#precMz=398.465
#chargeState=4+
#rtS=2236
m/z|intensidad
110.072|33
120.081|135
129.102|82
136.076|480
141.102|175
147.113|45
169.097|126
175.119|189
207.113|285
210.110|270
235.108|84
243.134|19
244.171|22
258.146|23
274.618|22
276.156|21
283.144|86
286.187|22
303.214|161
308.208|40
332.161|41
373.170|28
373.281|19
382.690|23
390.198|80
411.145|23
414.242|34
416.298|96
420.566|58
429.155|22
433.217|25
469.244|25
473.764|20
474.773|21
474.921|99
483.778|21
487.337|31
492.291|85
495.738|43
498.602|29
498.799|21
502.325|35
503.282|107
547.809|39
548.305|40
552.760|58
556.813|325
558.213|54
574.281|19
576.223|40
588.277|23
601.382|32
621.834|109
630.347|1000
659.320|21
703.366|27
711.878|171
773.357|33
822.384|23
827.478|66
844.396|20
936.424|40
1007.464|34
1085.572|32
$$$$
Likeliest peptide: PAYFQ[Deamidated]RPENALKR
Chance of being right: 99%
Next best: n/a
Modifications: deamidation on Q5; Molecular formula: C72H111N21O20; Theoretical neutral mass: 1589.8314 Da; Backbone bonds with an ion: 11 of 12; Protein: Eukaryotic translation initiation factor 3 subunit A (EIF3A, Q14152); Species: Homo sapiens; Precursor neutral mass: 1589.831 Da; Order not shown by the fragments: P7-E8
Identified fragments:
y1+	175.119
y2+	303.214
y3+	416.298
y4+	487.337
y4++	244.171
y5+	601.382
y7+	827.478
y7++	414.242
y8++	492.291
y9++	556.813
y10++	630.347
y10+++	420.566
y11++	711.878
y11+++	474.921
y12+++	498.602
b2+	169.097
b3+	332.161
b6++	382.690
b8++	495.738
b9++	552.760
b10++	588.277
y2-NH3+	286.187
y8-NH3++	483.778
y9-H2O++	547.809
y9-NH3++	548.305
y10-NH3++	621.834
y11-NH3++	703.366
b7-NH3+	844.396
a2+	141.102
int(AY-CO)	207.113
int(AY)	235.108
int(FQ[Deamidated]R)	433.217
imm. F	120.081
imm. Y	136.076

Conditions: Biological source: Homo sapiens. Proteins were proteolysed with trypsin. Peptides were fragmented with HCD.